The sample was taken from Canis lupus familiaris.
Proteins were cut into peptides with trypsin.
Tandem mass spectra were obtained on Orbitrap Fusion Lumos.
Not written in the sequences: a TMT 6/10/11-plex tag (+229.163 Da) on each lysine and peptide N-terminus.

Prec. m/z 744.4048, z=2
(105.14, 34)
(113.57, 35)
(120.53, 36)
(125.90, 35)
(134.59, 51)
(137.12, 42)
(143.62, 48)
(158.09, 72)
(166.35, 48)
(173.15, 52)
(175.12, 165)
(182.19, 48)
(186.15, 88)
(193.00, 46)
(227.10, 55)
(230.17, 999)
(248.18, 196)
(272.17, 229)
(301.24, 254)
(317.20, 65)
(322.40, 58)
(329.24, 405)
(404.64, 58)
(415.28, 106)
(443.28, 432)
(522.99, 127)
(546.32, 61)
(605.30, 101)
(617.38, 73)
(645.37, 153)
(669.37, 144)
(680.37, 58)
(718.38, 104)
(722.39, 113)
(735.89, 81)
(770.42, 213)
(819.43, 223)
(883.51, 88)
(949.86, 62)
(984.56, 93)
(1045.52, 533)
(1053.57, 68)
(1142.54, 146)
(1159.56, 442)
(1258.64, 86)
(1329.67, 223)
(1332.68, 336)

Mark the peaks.
175.12: y1; 605.30: y5; 718.38: y6; 819.43: y7; 1045.52: y9; 1159.56: y10; 329.24: b1; 443.28: b2; 669.37: b4; 770.42: b5; 883.51: b6; 984.56: b7; 158.09: y1-NH3; 1142.54: y10-NH3; 1053.57: b8-H2O; 301.24: a1; 415.28: a2; 735.89: prec-NH3^2; 227.10: PE internal; 230.17: cleaved tag

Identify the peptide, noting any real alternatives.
{"VNPETLTSNQR": "confident"}

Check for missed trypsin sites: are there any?
The peptide contains none.